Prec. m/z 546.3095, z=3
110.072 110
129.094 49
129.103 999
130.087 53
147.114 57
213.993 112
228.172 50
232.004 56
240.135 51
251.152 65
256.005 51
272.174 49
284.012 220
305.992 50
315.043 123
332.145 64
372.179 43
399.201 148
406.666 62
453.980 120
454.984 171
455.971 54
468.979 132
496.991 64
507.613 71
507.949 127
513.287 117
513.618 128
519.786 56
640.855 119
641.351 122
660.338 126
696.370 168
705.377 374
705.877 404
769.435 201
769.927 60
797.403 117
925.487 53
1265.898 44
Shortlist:
1. VKELELKHEQQQK, 99%
Modified residues: none
Calculated monoisotopic mass: 1635.8944 Da
Precursor error: +7.5 ppm
From protein: Kinesin-like protein KIF7 (KIF7, Q2M1P5)
Residues: 863-875
Assignments:
110.072 110 immonium H
129.094 49 none
129.103 999 y1-H2O
130.087 53 y1-NH3
147.114 57 y1
213.993 112 none
228.172 50 b2
232.004 56 none
240.135 51 none
251.152 65 none
256.005 51 none
272.174 49 none
284.012 220 none
305.992 50 none
315.043 123 none
332.145 64 none
372.179 43 ELE internal
399.201 148 y6²⁺
406.666 62 none
453.980 120 none
454.984 171 none
455.971 54 none
468.979 132 none
496.991 64 none
507.613 71 none
507.949 127 none
513.287 117 y12³⁺
513.618 128 y12³⁺+i
519.786 56 y8²⁺
640.855 119 y10²⁺
641.351 122 y10²⁺+i
660.338 126 y5
696.370 168 y11-H2O²⁺
705.377 374 y11²⁺
705.877 404 y11²⁺+i
769.435 201 y12²⁺
769.927 60 none
797.403 117 y6
925.487 53 y7
1265.898 44 none

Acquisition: The sample analysed here came from Homo sapiens. Protease for the digest: trypsin. Fragmentation mode: HCD.